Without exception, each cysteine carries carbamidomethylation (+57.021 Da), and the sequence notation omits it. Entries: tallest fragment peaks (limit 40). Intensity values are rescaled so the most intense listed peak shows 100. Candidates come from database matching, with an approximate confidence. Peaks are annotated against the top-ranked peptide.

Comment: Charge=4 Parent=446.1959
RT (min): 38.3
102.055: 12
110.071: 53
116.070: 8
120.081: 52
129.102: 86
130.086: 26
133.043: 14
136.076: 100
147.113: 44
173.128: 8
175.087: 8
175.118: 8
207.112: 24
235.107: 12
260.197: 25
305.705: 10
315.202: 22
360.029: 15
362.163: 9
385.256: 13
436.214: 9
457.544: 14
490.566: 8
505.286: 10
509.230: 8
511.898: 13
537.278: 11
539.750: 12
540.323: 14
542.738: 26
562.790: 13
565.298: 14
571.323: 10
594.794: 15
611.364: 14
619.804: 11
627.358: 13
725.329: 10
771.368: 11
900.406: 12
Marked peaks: y1 at 147.113 | y3^2+ at 173.128 | y11^3+ at 457.544 | y12^3+ at 511.898 | y1-H2O at 129.102 | y1-NH3 at 130.086 | y7-H2O at 900.406 | E immonium at 102.055 | H immonium at 110.071 | C(cam) immonium at 133.043 | Y immonium at 136.076
Likeliest peptide: M[Oxidation]TYSHEVEHM[Oxidation]CVVK [good]
Mods: oxidation on M1 and oxidation on M10; Elemental formula: C74H116N20O25S3; Calculated monoisotopic mass: 1780.7583 Da; Error: -2.1 ppm; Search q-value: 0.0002; Residues whose order the peaks leave open: M1-T2, S4-C11

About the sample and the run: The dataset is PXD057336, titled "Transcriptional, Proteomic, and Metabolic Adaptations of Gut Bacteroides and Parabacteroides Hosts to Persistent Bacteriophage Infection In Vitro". The peptides result from digestion with trypsin. Acquired on Orbitrap Exploris 480 with HCD.